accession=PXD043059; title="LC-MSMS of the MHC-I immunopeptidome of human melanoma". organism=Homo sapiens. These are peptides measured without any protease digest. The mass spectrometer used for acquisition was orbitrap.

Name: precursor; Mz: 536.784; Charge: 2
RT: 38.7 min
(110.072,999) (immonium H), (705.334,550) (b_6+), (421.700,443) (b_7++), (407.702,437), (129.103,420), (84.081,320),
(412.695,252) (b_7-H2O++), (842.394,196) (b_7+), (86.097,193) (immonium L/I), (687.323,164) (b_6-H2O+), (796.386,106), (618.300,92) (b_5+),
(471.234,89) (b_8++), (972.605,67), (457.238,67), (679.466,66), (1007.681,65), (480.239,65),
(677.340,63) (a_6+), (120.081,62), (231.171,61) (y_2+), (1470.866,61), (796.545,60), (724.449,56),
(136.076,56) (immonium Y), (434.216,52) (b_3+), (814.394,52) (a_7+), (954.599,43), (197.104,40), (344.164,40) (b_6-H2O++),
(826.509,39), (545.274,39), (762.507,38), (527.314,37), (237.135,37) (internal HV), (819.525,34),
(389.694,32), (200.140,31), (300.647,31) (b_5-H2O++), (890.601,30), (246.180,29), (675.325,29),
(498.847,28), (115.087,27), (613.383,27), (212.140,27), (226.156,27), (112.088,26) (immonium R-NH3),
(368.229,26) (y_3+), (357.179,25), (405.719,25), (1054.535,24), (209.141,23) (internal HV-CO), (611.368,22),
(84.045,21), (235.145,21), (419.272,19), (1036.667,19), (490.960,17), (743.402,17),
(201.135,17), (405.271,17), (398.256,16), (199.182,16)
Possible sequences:
- RYNPSSHVL | 0.99
Mods: none
Theoretical neutral mass: 1071.5461 Da
Share of listed intensity explained: 56%
Backbone bonds with an ion: 5 of 8
Protein match: Mitoferrin-2 (SLC25A28, Q96A46)
Protein positions: 258-266
Species: Homo sapiens
Residues the ladder does not order: R1-N3, P4-S5